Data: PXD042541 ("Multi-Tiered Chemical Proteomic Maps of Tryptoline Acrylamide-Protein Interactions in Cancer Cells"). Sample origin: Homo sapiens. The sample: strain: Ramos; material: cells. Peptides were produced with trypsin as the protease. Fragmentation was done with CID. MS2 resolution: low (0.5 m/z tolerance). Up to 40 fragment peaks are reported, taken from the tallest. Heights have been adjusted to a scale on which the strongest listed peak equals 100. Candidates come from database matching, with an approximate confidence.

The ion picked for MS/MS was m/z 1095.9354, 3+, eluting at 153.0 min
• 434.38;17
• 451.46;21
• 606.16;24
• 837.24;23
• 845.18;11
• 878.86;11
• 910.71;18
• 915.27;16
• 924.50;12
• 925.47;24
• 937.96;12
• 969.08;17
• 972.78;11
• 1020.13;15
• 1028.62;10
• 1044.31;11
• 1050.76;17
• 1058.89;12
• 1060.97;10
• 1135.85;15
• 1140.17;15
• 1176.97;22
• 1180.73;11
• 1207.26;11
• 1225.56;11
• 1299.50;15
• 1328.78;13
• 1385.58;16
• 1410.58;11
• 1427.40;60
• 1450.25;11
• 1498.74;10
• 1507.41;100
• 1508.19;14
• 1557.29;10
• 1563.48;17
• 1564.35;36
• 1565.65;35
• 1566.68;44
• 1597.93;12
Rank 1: (tmtpro)-EPVQTLYSQSPALELDK(tmtpro)FLEDVR 0.90
Modified residues: a TMTpro tag on the N-terminus and a TMTpro tag on K17
Molecular formula: C136[13C]14H239N31[15N]4O46
Bond coverage: 5 of 22
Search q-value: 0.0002
Protein's organism: Homo sapiens
Observed mass: 3284.784 Da
Assignments: [(434.38, "b1"), (606.16, "y7++"), (924.50, "b14++"), (925.47, "y13++"), (1135.85, "b7")]